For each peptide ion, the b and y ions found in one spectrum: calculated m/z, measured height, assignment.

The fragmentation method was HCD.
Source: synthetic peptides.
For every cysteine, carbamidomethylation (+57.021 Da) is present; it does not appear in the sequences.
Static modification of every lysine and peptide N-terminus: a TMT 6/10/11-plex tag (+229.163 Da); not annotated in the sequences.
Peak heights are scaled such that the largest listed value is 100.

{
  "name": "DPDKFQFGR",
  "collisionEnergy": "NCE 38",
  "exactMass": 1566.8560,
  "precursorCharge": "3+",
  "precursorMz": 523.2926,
  "Mz": [175.119, 232.140, 345.197, 379.209, 442.250, 457.771, 506.301, 507.267, 531.305, 557.277, 563.814, 595.335, 612.340, 654.336, 668.869, 697.379],
  "intensity": [21, 4, 76, 6, 2, 28, 49, 3, 21, 23, 2, 23, 100, 4, 4, 11],
  "label": ["y1", "y2", "b1", "y3", "b2", "b4^2", "y6^2", "y4", "b5^2", "b3", "y7^2", "b6^2", "y8^2", "y5", "b7^2", "b8^2"]
}

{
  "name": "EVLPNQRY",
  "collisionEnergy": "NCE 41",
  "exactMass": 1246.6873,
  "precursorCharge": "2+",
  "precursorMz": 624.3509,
  "Mz": [182.081, 338.182, 359.213, 458.281, 466.241, 533.814, 571.365, 580.284, 668.418, 677.337, 782.461, 790.421, 889.489],
  "intensity": [5, 6, 60, 83, 5, 4, 100, 2, 3, 22, 12, 10, 16],
  "label": ["y1", "y2", "b1", "b2", "y3", "b7^2", "b3", "y4", "b4", "y5", "b5", "y6", "y7"]
}

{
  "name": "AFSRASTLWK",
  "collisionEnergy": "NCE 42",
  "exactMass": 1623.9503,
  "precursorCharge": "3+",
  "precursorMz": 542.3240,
  "Mz": [301.207, 346.208, 376.276, 381.727, 425.243, 448.276, 475.766, 532.309, 535.308, 562.355, 589.348, 625.348, 662.882, 675.439, 776.487, 863.519, 934.556, 950.526, 1063.610],
  "intensity": [25, 19, 79, 2, 5, 26, 9, 11, 16, 100, 3, 9, 8, 25, 12, 10, 13, 3, 3],
  "label": ["b1", "b4^2", "y1", "b5^2", "b6^2", "b2", "b7^2", "b8^2", "b3", "y2", "y8^2", "b9^2", "y9^2", "y3", "y4", "y5", "y6", "b7", "b8"]
}

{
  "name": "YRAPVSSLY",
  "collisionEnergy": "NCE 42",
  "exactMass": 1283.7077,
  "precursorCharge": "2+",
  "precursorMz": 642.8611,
  "Mz": [182.081, 295.165, 359.216, 393.234, 408.750, 452.266, 495.782, 549.335, 620.372, 717.424, 903.525, 990.557],
  "intensity": [100, 33, 37, 37, 15, 41, 59, 52, 15, 15, 26, 41],
  "label": ["y1", "y2", "b4^2", "b1", "b5^2", "b6^2", "b7^2", "b2", "b3", "b4", "b6", "b7"]
}

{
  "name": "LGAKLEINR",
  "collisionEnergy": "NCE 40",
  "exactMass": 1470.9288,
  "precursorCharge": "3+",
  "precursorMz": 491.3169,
  "Mz": [175.119, 289.162, 343.254, 400.276, 402.246, 414.789, 471.331, 501.319, 531.289, 535.852, 565.348, 592.394, 644.373, 649.416, 1001.630, 1072.668, 1129.689],
  "intensity": [90, 10, 23, 14, 36, 71, 47, 5, 10, 100, 39, 10, 12, 30, 3, 1, 5],
  "label": ["y1", "y2", "b1", "b2", "y3", "b4^2", "b5^2", "y6^2", "y4", "b6^2", "y8^2", "b7^2", "y5", "b8^2", "y6", "y7", "y8"]
}

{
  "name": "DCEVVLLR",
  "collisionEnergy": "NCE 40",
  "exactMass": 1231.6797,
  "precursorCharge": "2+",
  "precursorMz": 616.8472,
  "Mz": [175.119, 288.203, 345.197, 401.287, 500.355, 505.228, 599.424, 634.270, 728.466, 733.339, 832.407, 888.497, 945.491],
  "intensity": [100, 10, 23, 8, 6, 11, 12, 54, 3, 51, 36, 19, 12],
  "label": ["y1", "y2", "b1", "y3", "y4", "b2", "y5", "b3", "y6", "b4", "b5", "y7", "b6"]
}

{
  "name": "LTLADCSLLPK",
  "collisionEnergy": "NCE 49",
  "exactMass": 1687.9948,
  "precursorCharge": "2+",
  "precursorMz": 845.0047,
  "Mz": [343.254, 376.276, 444.302, 473.328, 557.386, 586.413, 628.423, 743.450, 903.481, 990.513, 1103.597],
  "intensity": [83, 40, 75, 100, 34, 6, 19, 39, 14, 12, 2],
  "label": ["b1", "y1", "b2", "y2", "b3", "y3", "b4", "b5", "b6", "b7", "b8"]
}

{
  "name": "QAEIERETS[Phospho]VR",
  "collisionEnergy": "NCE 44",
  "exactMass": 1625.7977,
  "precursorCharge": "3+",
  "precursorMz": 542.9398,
  "Mz": [175.119, 274.187, 358.229, 429.266, 478.772, 543.293, 558.308, 593.817, 671.393, 800.435],
  "intensity": [100, 45, 36, 44, 14, 15, 87, 3, 21, 9],
  "label": ["y1", "y2", "b1", "b2", "b6^2", "b7^2", "b3", "b8^2", "b4", "b5"]
}

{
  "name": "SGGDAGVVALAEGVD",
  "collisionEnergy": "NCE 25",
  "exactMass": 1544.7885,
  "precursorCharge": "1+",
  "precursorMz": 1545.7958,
  "Mz": [374.224, 431.245, 546.272, 617.309, 674.331, 773.399, 872.468, 943.505, 1056.589, 1127.626, 1256.668, 1313.690, 1412.758],
  "intensity": [5, 5, 58, 19, 11, 50, 77, 74, 100, 66, 78, 29, 82],
  "label": ["b2", "b3", "b4", "b5", "b6", "b7", "b8", "b9", "b10", "b11", "b12", "b13", "b14"]
}

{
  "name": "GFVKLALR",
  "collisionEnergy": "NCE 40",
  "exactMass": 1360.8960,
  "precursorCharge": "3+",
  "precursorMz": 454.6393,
  "Mz": [175.119, 287.192, 288.203, 359.240, 415.295, 434.260, 445.797, 464.829, 472.324, 502.339, 533.328, 537.857, 538.363, 829.582, 890.586, 928.651, 1003.670],
  "intensity": [100, 11, 6, 9, 5, 31, 96, 7, 10, 56, 19, 48, 32, 3, 4, 1, 3],
  "label": ["y1", "b1", "y2", "y3", "y5^2", "b2", "b4^2", "y6^2", "y4", "b5^2", "b3", "b6^2", "y7^2", "y5", "b4", "y6", "b5"]
}

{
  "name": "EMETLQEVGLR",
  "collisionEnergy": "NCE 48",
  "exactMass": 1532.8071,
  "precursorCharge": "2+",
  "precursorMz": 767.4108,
  "Mz": [175.119, 288.203, 345.224, 359.213, 444.293, 490.253, 573.336, 619.296, 701.394, 720.344, 814.478, 833.428, 915.526, 961.486, 1044.568, 1090.529, 1175.609, 1359.703],
  "intensity": [100, 6, 17, 84, 44, 41, 7, 81, 6, 85, 6, 29, 11, 18, 3, 8, 8, 3],
  "label": ["y1", "y2", "y3", "b1", "y4", "b2", "y5", "b3", "y6", "b4", "y7", "b5", "y8", "b6", "y9", "b7", "y10", "b10"]
}

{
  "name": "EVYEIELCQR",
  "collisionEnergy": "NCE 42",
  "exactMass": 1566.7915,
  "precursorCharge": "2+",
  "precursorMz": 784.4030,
  "Mz": [175.119, 303.178, 359.213, 458.281, 463.208, 576.292, 621.345, 705.335, 750.387, 818.419, 863.471, 947.461, 992.514, 1105.598, 1110.525, 1209.593],
  "intensity": [52, 16, 100, 48, 9, 26, 29, 6, 63, 11, 17, 4, 16, 2, 5, 4],
  "label": ["y1", "y2", "b1", "b2", "y3", "y4", "b3", "y5", "b4", "y6", "b5", "y7", "b6", "b7", "y8", "y9"]
}

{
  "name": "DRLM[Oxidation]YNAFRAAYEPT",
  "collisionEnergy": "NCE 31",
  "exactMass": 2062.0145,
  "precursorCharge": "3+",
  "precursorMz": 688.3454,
  "Mz": [120.066, 217.118, 251.153, 345.197, 346.161, 381.212, 519.766, 555.284, 628.818, 706.869, 777.906, 859.438, 923.959, 954.468, 1025.505],
  "intensity": [4, 100, 6, 3, 1, 2, 2, 2, 1, 1, 1, 2, 14, 4, 1],
  "label": ["y1", "y2", "b2^2", "b1", "y3", "b4^2", "b6^2", "b7^2", "b8^2", "b9^2", "b11^2", "b12^2", "b13^2", "y8", "y9"]
}

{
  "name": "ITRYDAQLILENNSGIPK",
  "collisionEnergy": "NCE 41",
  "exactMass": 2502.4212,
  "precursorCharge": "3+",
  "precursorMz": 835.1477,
  "Mz": [237.168, 300.705, 343.254, 376.276, 439.750, 444.302, 473.328, 475.269, 539.298, 586.413, 595.840, 600.403, 643.434, 652.382, 708.924, 730.466, 763.466, 773.446, 830.467, 844.509, 878.493, 949.530, 958.552, 1077.589, 1087.594, 1190.673, 1303.757],
  "intensity": [2, 2, 4, 20, 19, 1, 100, 5, 42, 2, 26, 1, 6, 16, 5, 4, 1, 4, 2, 2, 9, 3, 1, 8, 1, 6, 3],
  "label": ["y2^2", "b3^2", "b1", "y1", "b5^2", "b2", "y2", "b6^2", "b7^2", "y3", "b8^2", "b3", "y4", "b9^2", "b10^2", "y5", "b4", "b11^2", "b12^2", "y6", "b5", "b6", "y7", "b7", "y8", "b8", "b9"]
}